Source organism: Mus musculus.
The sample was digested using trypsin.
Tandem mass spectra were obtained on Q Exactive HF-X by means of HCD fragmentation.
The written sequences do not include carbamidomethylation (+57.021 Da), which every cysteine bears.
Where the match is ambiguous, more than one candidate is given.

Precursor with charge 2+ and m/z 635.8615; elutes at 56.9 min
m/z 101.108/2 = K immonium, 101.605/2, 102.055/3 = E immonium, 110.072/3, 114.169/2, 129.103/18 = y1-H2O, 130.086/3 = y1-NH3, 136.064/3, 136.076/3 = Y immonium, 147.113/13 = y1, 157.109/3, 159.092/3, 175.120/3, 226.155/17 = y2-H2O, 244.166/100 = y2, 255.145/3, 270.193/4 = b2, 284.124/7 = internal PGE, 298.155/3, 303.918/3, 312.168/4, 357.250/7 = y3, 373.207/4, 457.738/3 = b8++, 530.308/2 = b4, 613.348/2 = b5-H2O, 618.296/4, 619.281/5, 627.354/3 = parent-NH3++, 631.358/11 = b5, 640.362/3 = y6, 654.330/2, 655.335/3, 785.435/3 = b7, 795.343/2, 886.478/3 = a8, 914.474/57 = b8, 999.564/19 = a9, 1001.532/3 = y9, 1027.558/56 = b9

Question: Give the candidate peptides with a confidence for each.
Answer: RIPYTPGEIPK (0.99)

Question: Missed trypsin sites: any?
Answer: Missed cleavage count: 1; located after R1.

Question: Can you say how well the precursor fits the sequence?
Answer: m/z (calc) = 635.8613; error = +0.3 ppm.

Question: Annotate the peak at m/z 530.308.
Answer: For m/z 530.308, the assignment is b4: the first 4 residues (RIPY), charge 1+.